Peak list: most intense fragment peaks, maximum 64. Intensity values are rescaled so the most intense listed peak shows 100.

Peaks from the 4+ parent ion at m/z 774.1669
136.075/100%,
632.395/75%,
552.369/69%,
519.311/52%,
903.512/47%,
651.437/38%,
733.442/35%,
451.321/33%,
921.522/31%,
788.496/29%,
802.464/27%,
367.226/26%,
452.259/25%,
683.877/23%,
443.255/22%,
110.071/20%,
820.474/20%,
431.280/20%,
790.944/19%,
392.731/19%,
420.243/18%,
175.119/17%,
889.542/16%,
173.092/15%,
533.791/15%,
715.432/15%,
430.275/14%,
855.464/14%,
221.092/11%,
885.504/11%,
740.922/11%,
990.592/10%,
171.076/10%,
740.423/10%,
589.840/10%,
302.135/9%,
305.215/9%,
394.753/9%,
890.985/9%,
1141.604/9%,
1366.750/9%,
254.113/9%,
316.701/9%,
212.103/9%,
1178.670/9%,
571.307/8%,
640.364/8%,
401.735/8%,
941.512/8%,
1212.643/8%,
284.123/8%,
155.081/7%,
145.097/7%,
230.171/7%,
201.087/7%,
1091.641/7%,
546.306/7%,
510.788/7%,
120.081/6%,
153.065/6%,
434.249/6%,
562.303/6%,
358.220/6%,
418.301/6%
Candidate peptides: {"[+304.2071]-DVLTSTYGATAETLSTSTTTHVTK[+304.2071]": "99%"}
Modifications: a TMTpro tag on the N-terminus and a TMTpro tag on K24
Formula: C121[13C]14H223N29[15N]4O48
Calculated monoisotopic mass: 3092.6374 Da
Protein's organism: Homo sapiens
Precursor neutral mass: 3092.638 Da
Explained peaks: 110.071 [Imm-H], 136.075 [Imm-Y], 145.097 [internal AT-CO], 155.081 [internal AT-H2O], 173.092 [internal AT], 201.087 [internal AE], 221.092 [internal YG], 284.123 [internal TAE-H2O], 302.135 [internal TAE], 305.215 [cleaved tag], 394.753 [y4 2+], 420.243 [b1], 451.321 [y1], 519.311 [b2], 552.369 [y2], 589.840 [y8 2+], 632.395 [b3], 640.364 [y9 2+], 651.437 [y3], 683.877 [y10 2+], 715.432 [b4-H2O], 733.442 [b4], 740.423 [y11 2+], 740.922 [y11 2+ 13C], 788.496 [y4], 790.944 [y12 2+], 802.464 [b5-H2O], 820.474 [b5], 855.464 [y13 2+], 889.542 [y5], 890.985 [y14 2+], 903.512 [b6-H2O], 921.522 [b6], 941.512 [y15 2+], 990.592 [y6], 1091.641 [y7], 1141.604 [b8], 1178.670 [y8], 1212.643 [b9], 1366.750 [y10]

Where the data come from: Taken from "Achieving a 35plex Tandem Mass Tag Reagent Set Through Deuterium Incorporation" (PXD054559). Sample from Homo sapiens. Conditions of this sample: material: cells. Proteins were digested with trypsin. Note that fragmentation was by HCD.